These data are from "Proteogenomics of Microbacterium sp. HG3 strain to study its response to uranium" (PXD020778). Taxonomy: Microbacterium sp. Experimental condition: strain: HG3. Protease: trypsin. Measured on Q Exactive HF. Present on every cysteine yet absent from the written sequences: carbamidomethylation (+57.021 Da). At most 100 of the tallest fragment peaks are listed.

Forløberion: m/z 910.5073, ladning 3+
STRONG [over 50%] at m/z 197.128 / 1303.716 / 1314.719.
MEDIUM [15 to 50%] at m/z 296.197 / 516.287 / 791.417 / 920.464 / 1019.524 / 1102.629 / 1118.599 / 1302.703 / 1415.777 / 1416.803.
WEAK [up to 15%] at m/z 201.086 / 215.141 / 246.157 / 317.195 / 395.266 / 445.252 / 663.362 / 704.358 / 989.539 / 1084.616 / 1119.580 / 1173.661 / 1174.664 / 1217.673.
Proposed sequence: ADLPVAHALTLAEIPVVVEQFAQAAR [99%]
Error: +3.2 ppm | Bonds covered: 15 of 25 | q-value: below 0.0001
Identified fragments: 197.128 (int. PV), 201.086 (int. AE), 215.141 (int. LT), 246.157 (y2+), 296.197 (int. PVV), 317.195 (y3+), 395.266 (int. PVVV), 445.252 (y4+), 516.287 (y5+), 663.362 (y6+), 791.417 (y7+), 920.464 (y8+), 989.539 (b10+), 1019.524 (y9+), 1084.616 (b11-H2O+), 1102.629 (b11+), 1118.599 (y10+), 1173.661 (b12+), 1174.664 (b12+ iso1), 1217.673 (y11+), 1302.703 (b13+), 1303.716 (b13+ iso1), 1314.719 (y12+), 1415.777 (b14+)